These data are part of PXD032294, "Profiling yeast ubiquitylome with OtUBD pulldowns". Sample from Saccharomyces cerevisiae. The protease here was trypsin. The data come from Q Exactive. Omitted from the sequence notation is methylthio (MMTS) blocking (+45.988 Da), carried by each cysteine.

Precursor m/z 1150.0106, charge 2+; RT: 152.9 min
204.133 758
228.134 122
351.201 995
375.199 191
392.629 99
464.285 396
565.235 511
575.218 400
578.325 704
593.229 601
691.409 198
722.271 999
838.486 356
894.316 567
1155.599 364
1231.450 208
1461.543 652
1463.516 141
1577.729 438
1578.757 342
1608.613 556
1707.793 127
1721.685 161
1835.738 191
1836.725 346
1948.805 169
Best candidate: [-17.0265]-QEQSHEGDSYSTEFINLFGK
Probability correct: 99%
Modified residues: cyclisation to pyroglutamate on the N-terminus
Theoretical neutral mass: 2298.0077 Da
Mass error: -0.4 ppm
Explained intensity: 90%
Protein's organism: Saccharomyces cerevisiae
Stretches of unproven order: Q1-H5, G7-D8, S9-Y10, T12-E13, G19-K20
Matched peaks:
204.133 758 y2
228.134 122 internal-IN
351.201 995 y3
375.199 191 internal-FIN
392.629 99 unknown
464.285 396 y4
565.235 511 a5
575.218 400 b5-H2O
578.325 704 y5
593.229 601 b5
691.409 198 y6
722.271 999 b6
838.486 356 y7
894.316 567 b8
1155.599 364 y10
1231.450 208 b11
1461.543 652 b13
1463.516 141 unknown
1577.729 438 y14
1578.757 342 unknown
1608.613 556 b14
1707.793 127 unknown
1721.685 161 b15
1835.738 191 b16
1836.725 346 unknown
1948.805 169 b17